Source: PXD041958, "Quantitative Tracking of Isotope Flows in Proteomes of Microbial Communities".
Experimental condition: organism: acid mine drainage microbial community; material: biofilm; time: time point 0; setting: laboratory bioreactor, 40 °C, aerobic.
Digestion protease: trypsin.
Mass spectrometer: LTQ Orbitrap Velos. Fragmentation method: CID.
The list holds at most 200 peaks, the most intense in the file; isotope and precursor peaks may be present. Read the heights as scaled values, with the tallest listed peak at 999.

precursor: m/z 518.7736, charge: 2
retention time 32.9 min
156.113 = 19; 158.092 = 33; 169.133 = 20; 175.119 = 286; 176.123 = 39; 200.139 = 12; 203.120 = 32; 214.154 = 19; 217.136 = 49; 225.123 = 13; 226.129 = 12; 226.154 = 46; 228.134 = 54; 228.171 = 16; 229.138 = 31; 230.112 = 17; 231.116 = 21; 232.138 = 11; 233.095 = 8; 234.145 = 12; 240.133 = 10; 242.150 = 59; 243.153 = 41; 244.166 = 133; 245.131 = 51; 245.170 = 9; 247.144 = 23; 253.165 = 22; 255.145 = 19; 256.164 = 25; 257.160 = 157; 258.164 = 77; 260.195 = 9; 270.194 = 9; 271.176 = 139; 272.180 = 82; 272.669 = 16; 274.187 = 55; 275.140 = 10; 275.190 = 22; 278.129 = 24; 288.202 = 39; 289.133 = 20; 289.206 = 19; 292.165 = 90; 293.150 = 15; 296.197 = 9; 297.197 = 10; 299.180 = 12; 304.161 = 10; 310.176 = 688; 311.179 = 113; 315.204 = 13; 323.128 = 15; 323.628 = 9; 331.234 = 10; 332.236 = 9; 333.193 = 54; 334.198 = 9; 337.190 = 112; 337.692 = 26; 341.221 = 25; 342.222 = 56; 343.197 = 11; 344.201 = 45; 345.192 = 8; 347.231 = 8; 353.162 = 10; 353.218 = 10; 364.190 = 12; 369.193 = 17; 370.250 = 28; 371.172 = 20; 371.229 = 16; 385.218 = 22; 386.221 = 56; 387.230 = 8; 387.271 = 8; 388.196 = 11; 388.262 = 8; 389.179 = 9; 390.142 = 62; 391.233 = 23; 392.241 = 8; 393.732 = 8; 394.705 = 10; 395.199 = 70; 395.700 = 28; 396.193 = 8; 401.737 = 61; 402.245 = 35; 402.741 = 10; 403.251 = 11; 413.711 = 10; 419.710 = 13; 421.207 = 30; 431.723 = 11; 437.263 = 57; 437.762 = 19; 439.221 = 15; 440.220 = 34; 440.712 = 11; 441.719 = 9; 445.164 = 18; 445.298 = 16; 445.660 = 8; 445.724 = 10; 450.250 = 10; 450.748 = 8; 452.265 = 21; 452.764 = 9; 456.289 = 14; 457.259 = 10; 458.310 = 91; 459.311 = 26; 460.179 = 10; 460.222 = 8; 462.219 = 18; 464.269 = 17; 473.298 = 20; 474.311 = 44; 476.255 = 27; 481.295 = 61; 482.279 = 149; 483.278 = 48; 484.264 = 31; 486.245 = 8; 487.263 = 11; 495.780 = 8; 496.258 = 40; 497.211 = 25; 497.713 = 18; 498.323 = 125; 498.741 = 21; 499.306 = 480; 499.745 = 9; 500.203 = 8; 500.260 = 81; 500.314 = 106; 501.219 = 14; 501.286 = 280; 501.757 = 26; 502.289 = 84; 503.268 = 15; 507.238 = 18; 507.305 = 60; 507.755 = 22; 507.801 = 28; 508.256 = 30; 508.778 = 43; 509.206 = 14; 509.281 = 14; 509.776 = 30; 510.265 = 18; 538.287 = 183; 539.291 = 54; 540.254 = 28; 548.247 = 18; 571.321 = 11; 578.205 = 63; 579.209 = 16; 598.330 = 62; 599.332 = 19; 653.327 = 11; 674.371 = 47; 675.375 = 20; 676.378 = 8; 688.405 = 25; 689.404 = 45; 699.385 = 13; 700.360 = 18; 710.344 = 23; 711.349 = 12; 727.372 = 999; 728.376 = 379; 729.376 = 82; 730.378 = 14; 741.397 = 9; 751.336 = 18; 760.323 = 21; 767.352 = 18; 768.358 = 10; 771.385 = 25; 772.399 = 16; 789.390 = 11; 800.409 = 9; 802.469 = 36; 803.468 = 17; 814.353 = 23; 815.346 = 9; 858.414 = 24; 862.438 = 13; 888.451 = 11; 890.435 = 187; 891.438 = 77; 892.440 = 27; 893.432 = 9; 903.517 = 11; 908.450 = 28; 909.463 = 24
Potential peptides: {"LRNDVEYK": 0.95}
Chemical formula: C45H73N13O15 | Calculated mass: 1035.5349 Da | Bonds covered: 5 of 7 | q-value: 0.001 | Neutral mass: 1035.533 Da | Residues whose order the peaks leave open: L1-R2, N3-D4
Labelled peaks: 727.37 b6, 310.18 y2, 728.38 b6 iso1, 890.44 b7, 538.29 y4, 311.18 y2 iso1, 292.17 y2-H2O, 729.38 b6 iso2, 891.44 b7 iso1, 598.33 b5, 539.29 y4 iso1, 421.21 y3-H2O, 892.44 b7 iso2, 710.34 b6-NH3, 253.17 b2-NH3, 599.33 b5 iso1, 767.35 y6, 510.27 precursor-NH3 2+, 293.15 y2-NH3, 439.22 y3, 730.38 b6 iso3, 862.44 a7, 711.35 b6-NH3 iso1, 364.19 b6 2+, 445.72 b7 2+, 768.36 y6 iso1, 270.19 b2